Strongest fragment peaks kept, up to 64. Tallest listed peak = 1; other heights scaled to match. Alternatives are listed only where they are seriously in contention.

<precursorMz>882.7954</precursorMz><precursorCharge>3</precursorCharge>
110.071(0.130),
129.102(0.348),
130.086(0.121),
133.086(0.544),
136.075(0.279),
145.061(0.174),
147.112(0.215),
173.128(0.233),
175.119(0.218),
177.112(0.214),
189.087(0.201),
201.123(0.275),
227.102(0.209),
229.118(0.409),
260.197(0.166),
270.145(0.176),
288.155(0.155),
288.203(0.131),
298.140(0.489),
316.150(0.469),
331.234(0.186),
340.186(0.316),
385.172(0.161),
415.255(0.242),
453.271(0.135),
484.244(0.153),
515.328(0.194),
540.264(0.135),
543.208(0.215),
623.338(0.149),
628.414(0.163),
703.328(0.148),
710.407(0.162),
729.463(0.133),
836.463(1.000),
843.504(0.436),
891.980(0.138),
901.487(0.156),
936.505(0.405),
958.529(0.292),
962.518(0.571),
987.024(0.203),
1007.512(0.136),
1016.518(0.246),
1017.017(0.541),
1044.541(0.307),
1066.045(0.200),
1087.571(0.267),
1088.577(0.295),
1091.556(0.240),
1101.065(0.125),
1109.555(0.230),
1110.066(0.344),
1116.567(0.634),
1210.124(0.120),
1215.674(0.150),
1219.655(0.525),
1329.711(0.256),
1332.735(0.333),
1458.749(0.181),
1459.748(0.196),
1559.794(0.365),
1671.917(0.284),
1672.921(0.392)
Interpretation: IDSLSVGTTNVTENKEDNTLNIIR (fairly confident)
Modified residues: none | Elemental formula: C110H188N32O43 | Precursor error: +5.1 ppm | Explained intensity: 40% | Cleavages seen: 17 of 23 | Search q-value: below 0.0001 | Residues whose order the peaks leave open: I1-D2, G7-V11, N21-I22
Labelled peaks: 175.119: y1; 201.123: a2; 229.118: b2; 288.155: a3; 288.203: y2; 298.140: b3-H2O; 316.150: b3; 515.328: y4; 628.414: y5; 729.463: y6; 843.504: y7; 958.529: y8; 1007.512: y18-H2O²⁺; 1016.518: y18²⁺; 1017.017: y18²⁺ M+1; 1066.045: y19²⁺; 1087.571: b11; 1088.577: b11 M+1; 1101.065: y20-NH3²⁺; 1109.555: y20²⁺; 1110.066: y20²⁺ M+1; 1215.674: y10; 1329.711: y11; 1458.749: y12; 1459.748: y12 M+1; 1559.794: b15

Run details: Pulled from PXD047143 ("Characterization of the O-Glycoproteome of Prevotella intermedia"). The material is from Prevotella intermedia ATCC 25611 = DSM 20706. Experimental condition: strain: ATCC 25611. The protease used was trypsin. MS/MS acquired on Orbitrap Fusion Lumos.